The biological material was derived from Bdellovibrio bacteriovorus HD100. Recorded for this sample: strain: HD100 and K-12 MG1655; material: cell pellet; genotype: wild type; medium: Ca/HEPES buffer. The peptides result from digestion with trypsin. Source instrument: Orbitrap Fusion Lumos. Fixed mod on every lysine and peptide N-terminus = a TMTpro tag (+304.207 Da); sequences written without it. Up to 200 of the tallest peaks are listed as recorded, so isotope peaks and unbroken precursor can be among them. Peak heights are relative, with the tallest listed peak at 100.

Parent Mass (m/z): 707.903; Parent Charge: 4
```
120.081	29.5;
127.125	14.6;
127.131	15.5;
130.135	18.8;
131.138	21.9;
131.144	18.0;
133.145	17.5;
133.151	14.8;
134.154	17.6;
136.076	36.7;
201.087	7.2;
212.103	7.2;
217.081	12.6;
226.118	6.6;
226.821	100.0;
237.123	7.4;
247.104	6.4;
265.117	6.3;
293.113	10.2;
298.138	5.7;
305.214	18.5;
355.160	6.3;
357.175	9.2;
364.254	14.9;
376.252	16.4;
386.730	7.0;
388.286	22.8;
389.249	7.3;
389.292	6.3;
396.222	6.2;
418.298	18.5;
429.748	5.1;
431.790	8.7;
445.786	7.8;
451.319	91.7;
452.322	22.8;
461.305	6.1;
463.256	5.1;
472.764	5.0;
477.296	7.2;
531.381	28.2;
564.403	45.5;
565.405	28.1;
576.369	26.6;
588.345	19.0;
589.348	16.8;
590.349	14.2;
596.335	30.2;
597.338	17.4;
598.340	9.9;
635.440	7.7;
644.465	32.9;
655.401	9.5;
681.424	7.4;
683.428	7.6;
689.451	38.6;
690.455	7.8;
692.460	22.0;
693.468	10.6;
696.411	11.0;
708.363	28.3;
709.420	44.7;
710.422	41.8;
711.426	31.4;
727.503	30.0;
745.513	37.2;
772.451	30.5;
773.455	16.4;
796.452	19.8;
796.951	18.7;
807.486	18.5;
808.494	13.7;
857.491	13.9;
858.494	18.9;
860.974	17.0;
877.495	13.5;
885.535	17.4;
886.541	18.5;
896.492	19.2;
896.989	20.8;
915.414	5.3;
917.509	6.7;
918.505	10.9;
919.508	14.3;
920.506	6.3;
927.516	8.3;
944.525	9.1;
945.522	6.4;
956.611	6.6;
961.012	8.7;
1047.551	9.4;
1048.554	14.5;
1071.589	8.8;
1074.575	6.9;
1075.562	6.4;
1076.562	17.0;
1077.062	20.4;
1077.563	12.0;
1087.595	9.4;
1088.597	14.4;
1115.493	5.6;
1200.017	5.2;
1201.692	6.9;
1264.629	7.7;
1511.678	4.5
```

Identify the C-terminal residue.
That is lysine (K).

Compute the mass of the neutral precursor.
The m/z less the proton mass (1.00728), all multiplied by 4, is 2827.583 Da.

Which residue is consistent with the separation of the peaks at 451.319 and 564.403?
The gap amounts to 113.084; the matching residue is leucine or isoleucine (L/I) at residue mass 113.084.

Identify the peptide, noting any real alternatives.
{"LILTYEAEAENIRTDDIIK": "very high, 99%"}

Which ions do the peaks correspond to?
451.319 is y1 +K, 564.403 is y2 +I, 696.411 is y9(2+), 796.452 is y11(2+) +AE, 860.974 is y12(2+) +E, 896.492 is y13(2+) +A, 961.012 is y14(2+) +E, 418.298 is b1 +L, 531.381 is b2 +I, 644.465 is b3 +L, 745.513 is b4 +T, 1076.562 is b16(2+), 727.503 is b4-H2O, 357.175 is internal ENI, 136.076 is imm(Y), 305.214 is tag ion, 127.125 is reporter, 127.131 is reporter, 130.135 is reporter, 131.138 is reporter, 131.144 is reporter, 133.145 is reporter, 133.151 is reporter, 134.154 is reporter, 452.322 is y1 13C, 565.405 is y2 13C, 796.951 is y11(2+) 13C, 896.989 is y13(2+) 13C, 1077.062 is b16(2+) 13C, 1077.563 is b16(2+) 13C2

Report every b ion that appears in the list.
b1, b2, b3, b4 and b16.

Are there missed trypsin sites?
After R13; 1 in total.